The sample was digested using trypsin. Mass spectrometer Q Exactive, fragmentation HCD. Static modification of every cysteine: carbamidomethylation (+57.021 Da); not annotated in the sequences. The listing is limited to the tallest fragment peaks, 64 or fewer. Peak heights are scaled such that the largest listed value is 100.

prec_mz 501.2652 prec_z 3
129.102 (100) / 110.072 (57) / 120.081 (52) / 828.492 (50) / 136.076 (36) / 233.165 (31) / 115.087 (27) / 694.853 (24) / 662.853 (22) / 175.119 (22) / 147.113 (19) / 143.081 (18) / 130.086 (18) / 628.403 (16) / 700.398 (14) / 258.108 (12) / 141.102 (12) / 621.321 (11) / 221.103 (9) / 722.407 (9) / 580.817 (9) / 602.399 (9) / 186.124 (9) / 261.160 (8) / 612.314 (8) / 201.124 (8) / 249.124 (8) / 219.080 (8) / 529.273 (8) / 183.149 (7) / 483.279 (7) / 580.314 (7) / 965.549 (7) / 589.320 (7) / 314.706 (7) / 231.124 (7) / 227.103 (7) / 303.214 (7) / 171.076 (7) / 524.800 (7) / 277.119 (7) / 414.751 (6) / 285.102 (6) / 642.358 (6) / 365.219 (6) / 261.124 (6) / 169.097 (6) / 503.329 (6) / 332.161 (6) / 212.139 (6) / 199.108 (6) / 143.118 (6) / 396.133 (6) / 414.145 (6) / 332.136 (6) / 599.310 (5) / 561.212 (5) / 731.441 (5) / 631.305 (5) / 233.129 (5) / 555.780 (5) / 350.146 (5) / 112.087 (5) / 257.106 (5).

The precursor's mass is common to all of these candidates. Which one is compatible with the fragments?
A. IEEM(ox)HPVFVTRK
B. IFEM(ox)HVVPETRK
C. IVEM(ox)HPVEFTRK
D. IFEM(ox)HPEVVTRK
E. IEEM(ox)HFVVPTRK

(D)
b and y ions with a match: 4 for A, 10 for B, 3 for C, 12 for D and 3 for E.

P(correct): 0.99
What each peak is: 110.072 (immonium H), 112.087 (immonium R-NH3), 120.081 (immonium F), 129.102 (y1-H2O), 130.086 (y1-NH3), 147.113 (y1), 233.165 (a2), 261.160 (b2), 303.214 (y2), 396.133 (int EM(ox)H-H2O), 414.145 (int EM(ox)H), 414.751 (y7²⁺), 483.279 (y8²⁺), 503.329 (y4), 561.212 (int FEM(ox)H), 589.320 (y10-CH4SO²⁺), 602.399 (y5), 612.314 (y10-H2O²⁺), 621.321 (y10²⁺), 662.853 (y11-CH4SO²⁺), 694.853 (y11²⁺), 731.441 (y6), 828.492 (y7), 965.549 (y8)